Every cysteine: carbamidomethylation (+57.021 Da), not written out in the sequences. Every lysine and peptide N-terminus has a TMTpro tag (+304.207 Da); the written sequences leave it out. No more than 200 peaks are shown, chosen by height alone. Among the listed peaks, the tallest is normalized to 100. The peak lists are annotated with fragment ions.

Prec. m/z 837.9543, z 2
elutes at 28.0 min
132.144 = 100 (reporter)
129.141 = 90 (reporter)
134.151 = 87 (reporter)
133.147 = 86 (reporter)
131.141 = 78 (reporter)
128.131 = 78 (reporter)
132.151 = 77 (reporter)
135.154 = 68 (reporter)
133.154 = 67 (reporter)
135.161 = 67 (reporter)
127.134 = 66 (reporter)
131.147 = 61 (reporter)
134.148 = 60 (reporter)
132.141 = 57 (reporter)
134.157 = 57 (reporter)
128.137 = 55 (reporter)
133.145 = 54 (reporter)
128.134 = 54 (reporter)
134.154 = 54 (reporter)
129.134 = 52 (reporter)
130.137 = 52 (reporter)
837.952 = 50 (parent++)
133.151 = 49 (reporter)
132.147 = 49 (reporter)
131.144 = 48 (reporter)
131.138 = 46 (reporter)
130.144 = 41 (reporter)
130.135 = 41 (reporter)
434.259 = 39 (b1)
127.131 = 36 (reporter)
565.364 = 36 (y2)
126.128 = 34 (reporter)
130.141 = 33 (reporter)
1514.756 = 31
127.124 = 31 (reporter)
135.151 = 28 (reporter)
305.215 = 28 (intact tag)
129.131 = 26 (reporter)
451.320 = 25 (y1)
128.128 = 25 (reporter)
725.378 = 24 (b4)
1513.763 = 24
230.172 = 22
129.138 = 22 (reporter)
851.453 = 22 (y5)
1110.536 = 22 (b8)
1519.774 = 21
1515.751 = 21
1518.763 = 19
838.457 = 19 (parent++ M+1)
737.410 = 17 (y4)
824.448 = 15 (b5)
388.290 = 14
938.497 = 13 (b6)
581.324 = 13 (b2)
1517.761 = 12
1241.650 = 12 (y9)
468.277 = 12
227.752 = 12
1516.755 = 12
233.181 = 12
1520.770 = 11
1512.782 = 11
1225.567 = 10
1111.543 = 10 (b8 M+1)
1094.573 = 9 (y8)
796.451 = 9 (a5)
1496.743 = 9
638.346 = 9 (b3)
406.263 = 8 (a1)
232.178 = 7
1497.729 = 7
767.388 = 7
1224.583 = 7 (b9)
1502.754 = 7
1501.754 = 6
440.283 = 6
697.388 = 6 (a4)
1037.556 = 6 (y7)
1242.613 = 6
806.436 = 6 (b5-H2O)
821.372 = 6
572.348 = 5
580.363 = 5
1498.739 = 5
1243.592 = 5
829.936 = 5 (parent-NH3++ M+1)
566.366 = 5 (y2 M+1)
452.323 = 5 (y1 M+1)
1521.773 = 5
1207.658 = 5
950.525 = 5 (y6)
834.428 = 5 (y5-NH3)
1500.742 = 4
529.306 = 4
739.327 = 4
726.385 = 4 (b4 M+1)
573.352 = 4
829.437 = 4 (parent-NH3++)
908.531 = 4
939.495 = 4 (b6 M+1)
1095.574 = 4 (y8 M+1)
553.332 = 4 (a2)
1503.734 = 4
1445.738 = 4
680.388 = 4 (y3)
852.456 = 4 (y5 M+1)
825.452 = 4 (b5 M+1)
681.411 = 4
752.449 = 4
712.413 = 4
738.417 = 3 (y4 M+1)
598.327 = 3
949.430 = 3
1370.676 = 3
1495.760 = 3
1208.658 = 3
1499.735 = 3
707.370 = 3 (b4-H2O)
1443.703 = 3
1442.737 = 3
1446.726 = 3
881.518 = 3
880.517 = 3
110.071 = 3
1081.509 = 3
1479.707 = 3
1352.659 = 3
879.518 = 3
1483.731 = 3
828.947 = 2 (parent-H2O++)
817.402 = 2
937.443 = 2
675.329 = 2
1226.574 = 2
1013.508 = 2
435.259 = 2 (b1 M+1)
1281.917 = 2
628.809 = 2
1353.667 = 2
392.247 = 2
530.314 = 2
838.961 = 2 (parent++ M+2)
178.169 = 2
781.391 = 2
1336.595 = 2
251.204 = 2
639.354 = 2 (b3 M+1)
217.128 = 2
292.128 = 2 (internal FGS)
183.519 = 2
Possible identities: {"EFGSVNGDNK": "99%"}
Monoisotopic mass: 1673.8870 Da
Mass error: +4.2 ppm
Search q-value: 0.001
Protein's organism: Homo sapiens
Observed mass: 1673.894 Da
Residues the ladder does not order: none

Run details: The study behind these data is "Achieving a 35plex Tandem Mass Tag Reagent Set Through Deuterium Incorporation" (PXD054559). Species: Homo sapiens. Sample details: material: cells. Proteolytic enzyme: trypsin. Ions fragmented via HCD.